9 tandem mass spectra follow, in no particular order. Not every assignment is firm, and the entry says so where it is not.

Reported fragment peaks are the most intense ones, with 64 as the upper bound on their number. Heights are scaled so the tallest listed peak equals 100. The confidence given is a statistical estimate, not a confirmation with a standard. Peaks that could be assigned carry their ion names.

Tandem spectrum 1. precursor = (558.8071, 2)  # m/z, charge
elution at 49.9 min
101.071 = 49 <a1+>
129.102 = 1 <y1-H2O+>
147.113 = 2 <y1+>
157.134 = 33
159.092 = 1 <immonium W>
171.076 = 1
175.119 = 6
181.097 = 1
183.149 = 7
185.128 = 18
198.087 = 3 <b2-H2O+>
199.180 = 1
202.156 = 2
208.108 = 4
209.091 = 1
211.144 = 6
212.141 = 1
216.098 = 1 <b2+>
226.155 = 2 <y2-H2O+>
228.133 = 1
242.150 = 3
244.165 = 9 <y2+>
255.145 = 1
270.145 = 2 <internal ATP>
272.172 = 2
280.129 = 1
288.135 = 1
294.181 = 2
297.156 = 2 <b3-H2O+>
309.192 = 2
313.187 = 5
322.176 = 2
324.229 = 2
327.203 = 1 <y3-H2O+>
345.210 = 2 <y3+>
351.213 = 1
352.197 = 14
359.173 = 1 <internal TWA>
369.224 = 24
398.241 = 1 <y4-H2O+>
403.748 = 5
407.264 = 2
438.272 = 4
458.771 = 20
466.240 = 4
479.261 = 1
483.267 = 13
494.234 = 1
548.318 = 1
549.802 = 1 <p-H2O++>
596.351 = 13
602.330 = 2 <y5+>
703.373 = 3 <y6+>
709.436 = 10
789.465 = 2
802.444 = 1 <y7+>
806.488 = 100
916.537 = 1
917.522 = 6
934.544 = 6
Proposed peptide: QSVVTWATPK (0.95)

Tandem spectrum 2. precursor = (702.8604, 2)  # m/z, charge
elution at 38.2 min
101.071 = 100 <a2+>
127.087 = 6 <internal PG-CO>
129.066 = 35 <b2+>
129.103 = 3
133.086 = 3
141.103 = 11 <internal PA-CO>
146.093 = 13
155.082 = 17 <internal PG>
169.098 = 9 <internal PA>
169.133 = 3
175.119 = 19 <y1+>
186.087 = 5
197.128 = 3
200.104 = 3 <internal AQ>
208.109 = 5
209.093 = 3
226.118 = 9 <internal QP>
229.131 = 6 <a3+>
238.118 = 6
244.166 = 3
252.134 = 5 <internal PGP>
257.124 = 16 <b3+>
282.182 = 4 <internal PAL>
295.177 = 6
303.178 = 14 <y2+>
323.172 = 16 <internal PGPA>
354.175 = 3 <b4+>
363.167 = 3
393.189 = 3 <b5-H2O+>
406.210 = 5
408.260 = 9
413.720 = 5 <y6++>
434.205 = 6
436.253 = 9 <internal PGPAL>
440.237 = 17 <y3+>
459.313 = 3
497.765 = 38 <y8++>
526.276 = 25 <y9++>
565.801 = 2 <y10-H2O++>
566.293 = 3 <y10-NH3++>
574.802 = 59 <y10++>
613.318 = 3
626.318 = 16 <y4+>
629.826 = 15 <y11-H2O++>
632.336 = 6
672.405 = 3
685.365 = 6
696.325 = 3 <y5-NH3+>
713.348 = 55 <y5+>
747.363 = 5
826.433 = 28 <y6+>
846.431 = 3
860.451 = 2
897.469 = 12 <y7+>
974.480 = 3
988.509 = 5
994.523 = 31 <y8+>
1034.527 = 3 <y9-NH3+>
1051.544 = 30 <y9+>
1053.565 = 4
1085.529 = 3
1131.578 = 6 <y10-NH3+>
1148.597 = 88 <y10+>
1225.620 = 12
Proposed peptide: GAQPGPALSWHQR (0.75)

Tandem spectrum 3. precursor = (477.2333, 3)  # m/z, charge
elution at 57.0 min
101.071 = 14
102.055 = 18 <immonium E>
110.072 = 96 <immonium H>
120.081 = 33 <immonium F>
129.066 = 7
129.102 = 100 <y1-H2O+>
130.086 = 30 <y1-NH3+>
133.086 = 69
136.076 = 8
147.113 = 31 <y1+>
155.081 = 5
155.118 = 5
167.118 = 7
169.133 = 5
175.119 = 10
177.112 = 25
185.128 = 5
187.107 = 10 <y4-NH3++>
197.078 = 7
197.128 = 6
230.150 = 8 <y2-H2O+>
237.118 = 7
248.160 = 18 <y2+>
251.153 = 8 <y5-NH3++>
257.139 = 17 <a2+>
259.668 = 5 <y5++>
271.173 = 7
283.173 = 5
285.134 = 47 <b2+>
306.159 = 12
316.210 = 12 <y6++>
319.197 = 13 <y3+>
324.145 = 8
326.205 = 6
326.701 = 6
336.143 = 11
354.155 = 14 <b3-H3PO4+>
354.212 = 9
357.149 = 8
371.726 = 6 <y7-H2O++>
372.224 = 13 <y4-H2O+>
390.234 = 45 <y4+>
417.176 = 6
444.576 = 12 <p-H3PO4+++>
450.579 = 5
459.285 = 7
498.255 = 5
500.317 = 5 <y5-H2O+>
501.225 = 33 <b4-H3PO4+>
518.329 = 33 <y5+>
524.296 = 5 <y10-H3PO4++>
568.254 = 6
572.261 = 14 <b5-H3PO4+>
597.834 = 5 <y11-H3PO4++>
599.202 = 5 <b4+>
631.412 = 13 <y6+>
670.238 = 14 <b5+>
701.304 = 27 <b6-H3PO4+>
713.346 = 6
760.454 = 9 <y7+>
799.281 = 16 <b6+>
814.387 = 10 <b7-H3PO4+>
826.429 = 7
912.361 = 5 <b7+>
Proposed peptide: HFS[+79.9663]FAEIKAATK (0.98)

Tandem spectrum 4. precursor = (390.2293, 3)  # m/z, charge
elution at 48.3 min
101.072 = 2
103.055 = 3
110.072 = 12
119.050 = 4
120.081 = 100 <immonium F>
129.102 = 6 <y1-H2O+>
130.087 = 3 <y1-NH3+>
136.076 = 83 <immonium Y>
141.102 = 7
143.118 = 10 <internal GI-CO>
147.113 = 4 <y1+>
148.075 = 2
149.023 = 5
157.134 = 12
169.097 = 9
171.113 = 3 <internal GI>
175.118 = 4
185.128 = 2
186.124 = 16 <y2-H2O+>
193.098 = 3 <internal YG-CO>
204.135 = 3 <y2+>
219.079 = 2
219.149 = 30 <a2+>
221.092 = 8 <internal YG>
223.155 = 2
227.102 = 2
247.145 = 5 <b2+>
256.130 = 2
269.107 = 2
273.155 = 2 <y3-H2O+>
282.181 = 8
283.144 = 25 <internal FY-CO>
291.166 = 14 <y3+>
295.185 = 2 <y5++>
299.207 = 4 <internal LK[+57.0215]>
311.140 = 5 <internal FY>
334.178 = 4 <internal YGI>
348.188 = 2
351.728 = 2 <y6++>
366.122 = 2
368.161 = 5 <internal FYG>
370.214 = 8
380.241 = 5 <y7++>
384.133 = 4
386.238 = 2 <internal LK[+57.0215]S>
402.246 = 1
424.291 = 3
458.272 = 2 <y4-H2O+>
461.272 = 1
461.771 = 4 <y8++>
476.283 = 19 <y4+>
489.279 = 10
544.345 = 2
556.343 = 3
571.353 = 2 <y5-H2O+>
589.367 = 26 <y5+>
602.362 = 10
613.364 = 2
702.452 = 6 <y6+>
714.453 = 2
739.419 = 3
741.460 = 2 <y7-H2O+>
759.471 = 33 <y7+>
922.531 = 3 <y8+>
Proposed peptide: VFYGILK[+57.0215]SGK (0.75)

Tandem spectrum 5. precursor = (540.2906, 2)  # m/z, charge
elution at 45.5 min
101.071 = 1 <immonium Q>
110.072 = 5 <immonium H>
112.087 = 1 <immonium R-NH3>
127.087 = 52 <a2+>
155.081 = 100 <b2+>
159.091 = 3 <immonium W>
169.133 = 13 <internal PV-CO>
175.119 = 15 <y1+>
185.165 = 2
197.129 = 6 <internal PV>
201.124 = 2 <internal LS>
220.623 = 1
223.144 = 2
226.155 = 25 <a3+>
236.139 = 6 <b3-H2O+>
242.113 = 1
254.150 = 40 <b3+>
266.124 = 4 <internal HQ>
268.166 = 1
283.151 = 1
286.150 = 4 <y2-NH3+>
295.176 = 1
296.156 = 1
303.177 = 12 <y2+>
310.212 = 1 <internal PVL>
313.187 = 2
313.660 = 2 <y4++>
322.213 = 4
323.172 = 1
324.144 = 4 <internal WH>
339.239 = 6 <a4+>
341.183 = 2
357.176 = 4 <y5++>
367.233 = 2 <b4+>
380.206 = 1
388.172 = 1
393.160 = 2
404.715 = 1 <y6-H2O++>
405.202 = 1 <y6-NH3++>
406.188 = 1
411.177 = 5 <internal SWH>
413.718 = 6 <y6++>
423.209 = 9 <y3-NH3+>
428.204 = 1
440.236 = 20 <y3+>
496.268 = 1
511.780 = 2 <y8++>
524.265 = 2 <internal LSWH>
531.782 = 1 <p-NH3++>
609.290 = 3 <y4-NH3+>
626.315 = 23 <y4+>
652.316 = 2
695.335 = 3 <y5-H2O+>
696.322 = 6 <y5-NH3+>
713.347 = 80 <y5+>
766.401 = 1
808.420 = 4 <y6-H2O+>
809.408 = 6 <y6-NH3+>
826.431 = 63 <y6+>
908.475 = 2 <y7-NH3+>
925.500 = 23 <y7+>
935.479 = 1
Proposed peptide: GPVLSWHQR (0.99)

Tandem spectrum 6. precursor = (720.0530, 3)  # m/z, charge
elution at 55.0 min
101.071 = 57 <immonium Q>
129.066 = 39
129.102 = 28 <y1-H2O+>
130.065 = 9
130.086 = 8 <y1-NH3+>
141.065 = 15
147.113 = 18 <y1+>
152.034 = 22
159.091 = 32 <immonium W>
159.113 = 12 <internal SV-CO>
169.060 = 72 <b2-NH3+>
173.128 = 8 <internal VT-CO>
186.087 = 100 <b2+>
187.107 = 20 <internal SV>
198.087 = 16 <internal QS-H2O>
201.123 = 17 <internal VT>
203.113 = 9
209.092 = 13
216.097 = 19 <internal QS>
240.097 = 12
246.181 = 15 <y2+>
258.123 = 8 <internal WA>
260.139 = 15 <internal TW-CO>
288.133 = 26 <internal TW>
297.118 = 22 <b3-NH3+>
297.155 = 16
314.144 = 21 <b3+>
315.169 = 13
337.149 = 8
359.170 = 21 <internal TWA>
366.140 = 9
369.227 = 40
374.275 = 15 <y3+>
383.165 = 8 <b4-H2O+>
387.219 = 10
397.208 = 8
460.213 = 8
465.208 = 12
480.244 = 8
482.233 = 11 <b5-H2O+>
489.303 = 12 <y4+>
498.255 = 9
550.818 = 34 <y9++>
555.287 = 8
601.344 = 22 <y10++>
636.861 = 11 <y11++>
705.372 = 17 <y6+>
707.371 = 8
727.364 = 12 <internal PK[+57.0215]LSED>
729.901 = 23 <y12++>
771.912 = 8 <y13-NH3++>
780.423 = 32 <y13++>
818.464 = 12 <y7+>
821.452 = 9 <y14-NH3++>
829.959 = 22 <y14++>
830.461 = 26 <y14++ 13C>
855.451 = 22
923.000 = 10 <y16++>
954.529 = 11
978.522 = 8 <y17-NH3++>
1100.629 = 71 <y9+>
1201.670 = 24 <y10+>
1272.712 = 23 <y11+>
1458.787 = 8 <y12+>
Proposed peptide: GQQSVVTWATPK[+57.0215]LSEDKVK (0.75)

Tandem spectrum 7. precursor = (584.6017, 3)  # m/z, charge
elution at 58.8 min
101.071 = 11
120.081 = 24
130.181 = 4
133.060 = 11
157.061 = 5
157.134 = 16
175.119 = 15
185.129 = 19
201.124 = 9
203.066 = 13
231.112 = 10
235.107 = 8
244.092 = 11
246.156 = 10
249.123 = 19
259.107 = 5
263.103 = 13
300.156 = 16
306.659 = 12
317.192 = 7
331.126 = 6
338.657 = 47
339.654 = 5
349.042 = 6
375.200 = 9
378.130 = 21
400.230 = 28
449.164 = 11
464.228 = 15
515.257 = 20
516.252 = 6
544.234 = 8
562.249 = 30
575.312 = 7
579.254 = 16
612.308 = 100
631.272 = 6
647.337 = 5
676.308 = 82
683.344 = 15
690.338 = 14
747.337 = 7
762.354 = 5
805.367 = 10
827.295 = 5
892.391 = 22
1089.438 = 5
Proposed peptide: unknown

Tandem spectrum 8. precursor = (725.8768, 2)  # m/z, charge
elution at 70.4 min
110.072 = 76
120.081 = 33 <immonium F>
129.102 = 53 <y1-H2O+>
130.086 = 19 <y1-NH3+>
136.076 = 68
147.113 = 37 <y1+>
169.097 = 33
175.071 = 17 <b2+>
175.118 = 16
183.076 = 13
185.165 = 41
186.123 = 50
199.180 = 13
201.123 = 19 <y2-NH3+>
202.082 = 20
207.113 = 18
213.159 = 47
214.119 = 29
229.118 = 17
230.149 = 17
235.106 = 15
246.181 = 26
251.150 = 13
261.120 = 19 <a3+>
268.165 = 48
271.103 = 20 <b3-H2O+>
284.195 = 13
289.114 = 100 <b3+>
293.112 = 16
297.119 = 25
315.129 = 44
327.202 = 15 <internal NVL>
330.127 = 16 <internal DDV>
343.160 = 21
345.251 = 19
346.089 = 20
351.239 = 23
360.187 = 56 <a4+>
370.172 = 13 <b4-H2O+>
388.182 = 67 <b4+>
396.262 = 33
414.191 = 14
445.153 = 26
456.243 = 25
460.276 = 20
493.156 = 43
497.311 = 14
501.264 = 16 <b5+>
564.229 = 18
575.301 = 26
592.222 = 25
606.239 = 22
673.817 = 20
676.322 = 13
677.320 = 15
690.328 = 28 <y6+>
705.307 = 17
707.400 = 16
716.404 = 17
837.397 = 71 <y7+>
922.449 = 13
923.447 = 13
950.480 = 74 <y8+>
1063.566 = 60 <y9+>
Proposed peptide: SSNVLLFE[+14.0157]DDVAK (0.30) or SSNVLLFEDD[+14.0157]VAK (0.30) or SSNVLLFED[+14.0157]DVAK (0.30)
Localization is not certain.

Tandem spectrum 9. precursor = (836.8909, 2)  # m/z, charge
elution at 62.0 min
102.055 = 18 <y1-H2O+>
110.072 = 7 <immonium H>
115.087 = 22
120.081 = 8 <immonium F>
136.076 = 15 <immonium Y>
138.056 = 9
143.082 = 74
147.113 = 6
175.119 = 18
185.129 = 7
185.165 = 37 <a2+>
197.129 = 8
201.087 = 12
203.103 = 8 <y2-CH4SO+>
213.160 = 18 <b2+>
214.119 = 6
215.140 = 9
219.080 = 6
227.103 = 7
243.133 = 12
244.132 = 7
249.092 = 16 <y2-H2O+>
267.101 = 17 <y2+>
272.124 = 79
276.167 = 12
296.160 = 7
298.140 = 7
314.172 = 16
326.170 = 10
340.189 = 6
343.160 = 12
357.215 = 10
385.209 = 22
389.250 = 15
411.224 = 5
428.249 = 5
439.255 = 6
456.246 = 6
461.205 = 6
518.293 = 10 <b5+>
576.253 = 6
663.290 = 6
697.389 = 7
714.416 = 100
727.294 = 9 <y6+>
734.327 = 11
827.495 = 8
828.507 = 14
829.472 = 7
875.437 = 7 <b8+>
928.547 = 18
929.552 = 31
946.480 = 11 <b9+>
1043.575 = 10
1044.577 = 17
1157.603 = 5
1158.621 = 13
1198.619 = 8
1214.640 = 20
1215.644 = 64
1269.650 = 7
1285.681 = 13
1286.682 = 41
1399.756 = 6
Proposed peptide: VLGTFGYHAPEYAM[+15.9949]T (0.45)

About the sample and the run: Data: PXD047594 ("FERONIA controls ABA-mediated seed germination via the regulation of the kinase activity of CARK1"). Sample: Arabidopsis thaliana. The sample: material: immunoprecipitated protein; extract: immunoprecipitation, tryptic digest. Digestion was done with trypsin. Instrument: Q Exactive HF, HCD.